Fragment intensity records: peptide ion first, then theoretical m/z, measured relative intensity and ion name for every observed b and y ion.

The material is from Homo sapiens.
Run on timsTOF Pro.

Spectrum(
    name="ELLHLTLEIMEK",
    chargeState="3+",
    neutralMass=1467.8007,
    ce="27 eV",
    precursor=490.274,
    peaks=[(243.1339, 38, "b2"), (276.1554, 100, "y2"), (407.1959, 92, "y3"), (520.2800, 77, "y4"), (606.3610, 54, "b5"), (649.3225, 18, "y5"), (863.4543, 45, "y7"), (976.5383, 30, "y8")]
)

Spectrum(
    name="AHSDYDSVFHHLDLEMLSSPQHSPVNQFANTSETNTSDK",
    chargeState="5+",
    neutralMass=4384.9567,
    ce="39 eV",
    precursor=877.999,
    peaks=[(333.1587, 54, "y6^2+"), (450.2195, 84, "y4"), (564.2624, 75, "y5"), (574.2256, 58, "b5"), (580.2438, 48, "b10^2+"), (657.7941, 48, "y12^2+"), (665.3101, 49, "y6"), (689.2526, 86, "b6"), (705.3153, 61, "b12^2+"), (762.8287, 71, "b13^2+"), (776.2845, 38, "b7"), (794.3527, 100, "y7"), (819.3708, 69, "b14^2+"), (875.3530, 69, "b8"), (876.9054, 71, "y16^2+"), (881.3847, 97, "y8"), (883.8921, 65, "b15^2+"), (949.4124, 62, "b16^2+"), (982.4324, 17, "y9"), (988.9509, 48, "y18^2+"), (1005.9543, 61, "b17^2+"), (1022.4214, 39, "b9"), (1092.9863, 62, "b19^2+"), (1096.4753, 66, "y10"), (1167.5125, 59, "y11"), (1296.5392, 27, "b11")]
)

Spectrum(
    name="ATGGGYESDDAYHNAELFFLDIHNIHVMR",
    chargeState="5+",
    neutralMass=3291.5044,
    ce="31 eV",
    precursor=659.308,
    peaks=[(287.1350, 50, "b4"), (385.2105, 84, "y6^2+"), (405.2278, 80, "y3"), (453.7400, 81, "y7^2+"), (507.2198, 28, "b6"), (510.2820, 56, "y8^2+"), (542.2867, 16, "y4"), (567.7955, 75, "y9^2+"), (624.3375, 100, "y10^2+"), (636.2624, 43, "b7"), (655.3708, 34, "y5"), (697.8717, 90, "y11^2+"), (719.7789, 62, "b14^2+"), (769.4138, 13, "y6"), (771.4059, 57, "y12^2+"), (819.8188, 65, "b16^2+"), (827.9479, 60, "y13^2+"), (876.3608, 65, "b17^2+"), (906.4727, 20, "y7"), (927.9878, 48, "y15^2+"), (1019.5567, 36, "y8"), (1134.5836, 52, "y9"), (1393.6532, 40, "y23^2+"), (1394.7362, 34, "y11")]
)

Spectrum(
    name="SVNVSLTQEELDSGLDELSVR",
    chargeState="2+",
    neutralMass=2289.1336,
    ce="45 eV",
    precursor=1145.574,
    peaks=[(274.1874, 83, "y2"), (301.1506, 53, "b3"), (361.2194, 48, "y3"), (400.2191, 100, "b4"), (474.3035, 94, "y4"), (487.2511, 56, "b5"), (600.3351, 90, "b6"), (603.3461, 92, "y5"), (701.3828, 66, "b7"), (718.3730, 83, "y6"), (829.4414, 70, "b8"), (888.4785, 43, "y8"), (958.4840, 21, "b9"), (975.5106, 31, "y9"), (1087.5266, 72, "b10"), (1090.5375, 37, "y10"), (1200.6107, 45, "b11"), (1203.6216, 45, "y11"), (1315.6376, 27, "b12"), (1402.6697, 37, "b13"), (1461.7068, 10, "y13"), (1572.7751, 55, "b15"), (1589.7654, 37, "y14"), (1690.8130, 62, "y15")]
)

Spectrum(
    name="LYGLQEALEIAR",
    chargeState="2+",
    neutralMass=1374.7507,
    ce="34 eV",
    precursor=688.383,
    peaks=[(246.1561, 51, "y2"), (277.1547, 34, "b2"), (334.1761, 92, "b3"), (359.2401, 61, "y3"), (447.2602, 44, "b4"), (488.2827, 31, "y4"), (575.3188, 72, "b5"), (601.3668, 54, "y5"), (672.4039, 60, "y6"), (801.4465, 60, "y7"), (929.5051, 100, "y8"), (1042.5891, 23, "y9"), (1099.6106, 59, "y10")]
)

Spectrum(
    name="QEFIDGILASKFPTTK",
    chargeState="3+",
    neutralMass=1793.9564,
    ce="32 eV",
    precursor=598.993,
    peaks=[(248.1605, 42, "y2"), (349.2082, 27, "y3"), (405.1768, 31, "b3"), (446.2609, 29, "y4"), (496.7924, 100, "y9^2+"), (553.3344, 34, "y10^2+"), (581.8452, 18, "y11^2+"), (593.3293, 74, "y5"), (639.3586, 64, "y12^2+"), (690.3093, 30, "b6"), (721.4243, 25, "y6"), (803.3934, 36, "b7"), (808.4564, 77, "y7"), (879.4935, 16, "y8"), (992.5775, 23, "y9"), (1277.7100, 35, "y12")]
)

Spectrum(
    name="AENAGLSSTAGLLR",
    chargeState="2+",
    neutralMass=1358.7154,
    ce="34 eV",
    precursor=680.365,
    peaks=[(288.2030, 52, "y2"), (315.1299, 28, "b3"), (386.1670, 37, "b4"), (401.2871, 31, "y3"), (443.1885, 44, "b5"), (458.3085, 48, "y4"), (529.3456, 17, "y5"), (556.2725, 61, "b6"), (630.3933, 76, "y6"), (643.3046, 39, "b7"), (717.4254, 53, "y7"), (804.4574, 100, "y8"), (917.5414, 40, "y9"), (974.5629, 65, "y10"), (1045.6000, 39, "y11"), (1159.6429, 30, "y12")]
)

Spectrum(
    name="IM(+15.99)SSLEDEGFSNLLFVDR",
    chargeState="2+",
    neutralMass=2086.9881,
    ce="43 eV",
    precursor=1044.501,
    peaks=[(261.1267, 55, "b2"), (290.1459, 100, "y2"), (348.1588, 100, "b3"), (389.2143, 88, "y3"), (435.1908, 79, "b4"), (536.2827, 59, "y4"), (677.3174, 53, "b6"), (762.4509, 42, "y6"), (792.3444, 62, "b7"), (876.4938, 36, "y7"), (1167.6157, 57, "y10"), (1411.6852, 51, "y12")]
)